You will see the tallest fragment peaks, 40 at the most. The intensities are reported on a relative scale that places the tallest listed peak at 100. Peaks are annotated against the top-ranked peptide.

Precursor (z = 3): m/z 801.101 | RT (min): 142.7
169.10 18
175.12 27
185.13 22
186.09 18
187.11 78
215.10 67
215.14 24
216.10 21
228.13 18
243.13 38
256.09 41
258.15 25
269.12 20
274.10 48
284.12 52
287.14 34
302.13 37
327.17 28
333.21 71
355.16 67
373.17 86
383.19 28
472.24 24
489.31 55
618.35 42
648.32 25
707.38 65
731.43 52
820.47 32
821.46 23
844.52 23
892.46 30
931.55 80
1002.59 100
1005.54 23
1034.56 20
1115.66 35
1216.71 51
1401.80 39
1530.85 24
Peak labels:
185.13	int(AL)
186.09	int(GQ)
187.11	a2+
215.10	b2+
215.14	int(TL)
216.10	int(QS)
228.13	int(VQ)
243.13	int(LE)
256.09	int(DSA-H2O)
258.15	int(SAV)
269.12	int(QSA-H2O)
274.10	int(DSA)
284.12	b3-H2O+
287.14	int(QSA)
302.13	b3+
333.21	y2+
355.16	b4-H2O+
373.17	b4+
472.24	b5+
489.31	y4+
618.35	y5+
731.43	y6+
844.52	y7+
931.55	y8+
1002.59	y9+
1115.66	y10+
1216.71	y11+
1401.80	y13+
1530.85	y14+
Peptide call: VDSAVQSALEGQTLASLLEGVK(cm)K
Certainty: 60%
Competing matches: VDSAVQSALEGQTLASLLEGVKK(cm) - 15%
Positional isomers that this scan does not fully resolve.
Measured neutral mass: 2400.281 Da

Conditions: The study covers Caenorhabditis elegans and Homo sapiens. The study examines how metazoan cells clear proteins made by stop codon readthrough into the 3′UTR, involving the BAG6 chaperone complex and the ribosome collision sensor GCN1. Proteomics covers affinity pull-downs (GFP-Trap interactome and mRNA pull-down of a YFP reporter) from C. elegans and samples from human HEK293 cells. Digested with trypsin. The instrument was Q Exactive HF, and the fragmentation method was HCD.